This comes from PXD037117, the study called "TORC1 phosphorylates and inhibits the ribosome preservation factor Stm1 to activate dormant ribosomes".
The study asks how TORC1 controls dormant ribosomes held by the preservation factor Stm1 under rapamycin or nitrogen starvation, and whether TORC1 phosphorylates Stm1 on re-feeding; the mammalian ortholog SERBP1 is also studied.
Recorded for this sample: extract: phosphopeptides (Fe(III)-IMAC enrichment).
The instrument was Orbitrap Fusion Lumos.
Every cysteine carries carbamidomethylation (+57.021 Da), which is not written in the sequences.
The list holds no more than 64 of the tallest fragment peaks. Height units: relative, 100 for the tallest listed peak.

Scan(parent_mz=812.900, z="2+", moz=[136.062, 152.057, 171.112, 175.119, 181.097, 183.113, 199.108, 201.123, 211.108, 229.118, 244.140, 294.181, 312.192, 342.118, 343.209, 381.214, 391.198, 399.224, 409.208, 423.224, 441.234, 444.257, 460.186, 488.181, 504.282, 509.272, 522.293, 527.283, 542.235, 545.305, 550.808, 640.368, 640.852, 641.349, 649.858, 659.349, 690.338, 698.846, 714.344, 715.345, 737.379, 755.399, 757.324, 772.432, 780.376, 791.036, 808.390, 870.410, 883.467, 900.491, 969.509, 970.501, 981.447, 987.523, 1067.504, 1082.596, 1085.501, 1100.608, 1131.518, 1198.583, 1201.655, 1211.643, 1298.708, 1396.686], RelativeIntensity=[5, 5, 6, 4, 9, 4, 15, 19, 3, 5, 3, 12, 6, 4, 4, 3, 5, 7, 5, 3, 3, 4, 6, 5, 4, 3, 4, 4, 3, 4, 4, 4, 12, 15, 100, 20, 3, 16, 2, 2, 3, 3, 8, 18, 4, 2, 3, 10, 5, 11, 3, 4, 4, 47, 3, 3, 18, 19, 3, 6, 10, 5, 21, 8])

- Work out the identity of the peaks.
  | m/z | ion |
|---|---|
| 175.119 | y1 +R |
| 342.118 | y2 +S(ph) |
| 542.235 | y4 +TV |
| 757.324 | y6 +NT |
| 870.410 | y7 +L |
| 1085.501 | y9 +SQ |
| 1198.583 | y10 +L |
| 1396.686 | y12 +PT |
| 698.846 | y12^2 |
| 229.118 | b2 +EV |
| 755.399 | b7 |
| 244.140 | y2-H3PO4 |
| 343.209 | y3-H3PO4 |
| 444.257 | y4-H3PO4 |
| 545.305 | y5-H3PO4 |
| 659.349 | y6-H3PO4 |
| 772.432 | y7-H3PO4 |
| 900.491 | y8-H3PO4 |
| 981.447 | y8-NH3 |
| 987.523 | y9-H3PO4 |
| 1100.608 | y10-H3PO4 |
| 550.808 | y10-H3PO4^2 |
| 1201.655 | y11-H3PO4 |
| 1298.708 | y12-H3PO4 |
| 649.858 | y12-H3PO4^2 |
| 690.338 | y12-NH3^2 |
| 211.108 | b2-H2O |
| 409.208 | b4-H2O |
| 522.293 | b5-H2O |
| 737.379 | b7-H2O |
| 201.123 | a2 |
| 171.112 | internal-PT-CO |
| 181.097 | internal-PT-H2O |
| 199.108 | internal-PT |
| 294.181 | internal-PTL-H2O |
| 312.192 | internal-PTL |
| 399.224 | internal-PTLS |
| 527.283 | internal-PTLSQ |
| 640.368 | internal-PTLSQL |

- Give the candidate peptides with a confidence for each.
    EVPTLSQLNTTVS(ph)R: 0.99

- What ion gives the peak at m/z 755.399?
  Peak at m/z 755.399, assigned b7: the first 7 residues (EVPTLSQ), charge 1+.

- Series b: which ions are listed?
  b2 and b7.